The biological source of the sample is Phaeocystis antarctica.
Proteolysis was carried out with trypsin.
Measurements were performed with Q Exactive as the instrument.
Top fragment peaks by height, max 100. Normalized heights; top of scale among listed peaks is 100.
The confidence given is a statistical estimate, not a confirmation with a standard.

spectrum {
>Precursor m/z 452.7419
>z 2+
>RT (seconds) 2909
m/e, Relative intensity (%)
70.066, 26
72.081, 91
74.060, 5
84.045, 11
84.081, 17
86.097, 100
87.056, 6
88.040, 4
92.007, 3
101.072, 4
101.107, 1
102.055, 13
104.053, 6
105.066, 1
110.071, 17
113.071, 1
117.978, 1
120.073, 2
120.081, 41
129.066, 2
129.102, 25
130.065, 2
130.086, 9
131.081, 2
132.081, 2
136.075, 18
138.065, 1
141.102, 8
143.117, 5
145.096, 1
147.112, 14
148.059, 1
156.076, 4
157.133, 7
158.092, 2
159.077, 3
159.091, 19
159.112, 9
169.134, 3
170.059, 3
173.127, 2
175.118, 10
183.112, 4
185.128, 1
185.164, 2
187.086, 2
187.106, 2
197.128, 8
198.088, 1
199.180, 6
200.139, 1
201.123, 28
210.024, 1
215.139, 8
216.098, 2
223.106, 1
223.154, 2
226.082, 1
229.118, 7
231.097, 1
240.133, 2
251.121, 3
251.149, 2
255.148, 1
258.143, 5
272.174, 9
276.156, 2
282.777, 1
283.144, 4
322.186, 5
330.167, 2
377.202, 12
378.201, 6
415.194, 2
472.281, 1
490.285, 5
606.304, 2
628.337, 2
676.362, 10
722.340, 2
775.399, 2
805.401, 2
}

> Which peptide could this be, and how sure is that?
#1 VEWLTEK	99%

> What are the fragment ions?
72.081 → Imm-V
74.060 → Imm-T
84.045 → Imm-E-H2O
84.081 → Imm-K-NH3
86.097 → Imm-L/I
101.107 → Imm-K
102.055 → Imm-E
129.102 → y1-H2O
130.086 → y1-NH3
147.112 → y1
159.091 → Imm-W
197.128 → internal-LT-H2O
201.123 → a2
215.139 → internal-LT
229.118 → b2
231.097 → internal-TE
258.143 → y2-H2O
276.156 → y2
330.167 → y5-NH3 2+
377.202 → y3
415.194 → b3
472.281 → y4-H2O
490.285 → y4
676.362 → y5
805.401 → y6